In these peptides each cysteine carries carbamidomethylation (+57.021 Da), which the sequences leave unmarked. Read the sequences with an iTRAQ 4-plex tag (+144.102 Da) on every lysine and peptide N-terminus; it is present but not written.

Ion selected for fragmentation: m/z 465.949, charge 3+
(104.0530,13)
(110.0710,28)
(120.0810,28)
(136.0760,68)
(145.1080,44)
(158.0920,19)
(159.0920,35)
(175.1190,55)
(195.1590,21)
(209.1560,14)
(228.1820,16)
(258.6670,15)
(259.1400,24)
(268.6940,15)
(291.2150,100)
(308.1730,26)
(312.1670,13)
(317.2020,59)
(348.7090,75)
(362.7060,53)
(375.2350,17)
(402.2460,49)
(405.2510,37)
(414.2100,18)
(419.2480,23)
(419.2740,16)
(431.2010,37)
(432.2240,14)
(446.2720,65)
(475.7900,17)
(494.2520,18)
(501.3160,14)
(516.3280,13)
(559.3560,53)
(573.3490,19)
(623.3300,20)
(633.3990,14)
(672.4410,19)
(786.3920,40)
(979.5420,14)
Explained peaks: 175.1190 -> y1 +R, 375.2350 -> y3 +VT, 446.2720 -> y4 +A, 559.3560 -> y5 +L, 672.4410 -> y6 +L, 979.5420 -> y8 +FC, 209.1560 -> b1(2+) +K, 362.7060 -> b3(2+) +FC, 419.2480 -> b4(2+) +L, 475.7900 -> b5(2+) +L, 158.0920 -> y1-NH3, 259.1400 -> y2-NH3, 120.0810 -> immonium F, 145.1080 -> intact tag
Putative peptide: KFCLLAVTR
ID confidence: confident, 99%
Modifications: only the fixed ones
Bonds covered: 6 of 8
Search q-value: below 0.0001
Protein match: Lymphocyte antigen 6K (Ly6k, Q9CWP4)
Protein's organism: Mus musculus

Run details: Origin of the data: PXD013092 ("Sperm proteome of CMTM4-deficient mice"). Sample species: Mus musculus. Recorded for this sample: material: sperm; itraq mix: Cmtm4 knockout and wild type. The protein sample was treated with trypsin for digestion. For these measurements the instrument was Q Exactive.